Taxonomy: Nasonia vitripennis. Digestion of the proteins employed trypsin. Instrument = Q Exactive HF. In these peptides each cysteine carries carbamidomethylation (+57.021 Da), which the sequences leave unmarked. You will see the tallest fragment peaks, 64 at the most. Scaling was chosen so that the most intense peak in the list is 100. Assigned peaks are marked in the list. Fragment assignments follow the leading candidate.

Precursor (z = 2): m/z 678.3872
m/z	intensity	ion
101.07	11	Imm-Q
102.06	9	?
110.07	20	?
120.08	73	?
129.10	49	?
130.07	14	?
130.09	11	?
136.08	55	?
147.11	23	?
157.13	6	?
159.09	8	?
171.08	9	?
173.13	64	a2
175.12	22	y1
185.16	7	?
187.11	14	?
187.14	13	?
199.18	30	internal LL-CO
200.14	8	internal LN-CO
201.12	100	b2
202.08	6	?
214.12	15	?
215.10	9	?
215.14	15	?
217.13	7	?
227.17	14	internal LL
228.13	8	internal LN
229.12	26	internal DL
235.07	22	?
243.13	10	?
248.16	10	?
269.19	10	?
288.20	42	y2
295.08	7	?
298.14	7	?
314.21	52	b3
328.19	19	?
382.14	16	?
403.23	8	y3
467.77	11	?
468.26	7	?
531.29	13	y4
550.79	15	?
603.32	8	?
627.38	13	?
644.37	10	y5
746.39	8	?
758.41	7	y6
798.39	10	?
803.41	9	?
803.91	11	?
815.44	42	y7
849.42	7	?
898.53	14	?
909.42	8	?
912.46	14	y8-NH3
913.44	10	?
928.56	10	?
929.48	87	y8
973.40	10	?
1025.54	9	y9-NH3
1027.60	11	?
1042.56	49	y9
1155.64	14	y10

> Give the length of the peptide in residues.
Peptide length = 12 residues.

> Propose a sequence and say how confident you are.
1) SLLLNGNLQDLR [almost certain]

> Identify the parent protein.
Neurexin-4 (A0A7M7Q7P0), residues 922 to 933.

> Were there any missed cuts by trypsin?
None.

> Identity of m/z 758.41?
mz=758.41; ion=y6; description=the last 6 residues (NLQDLR), charge 1+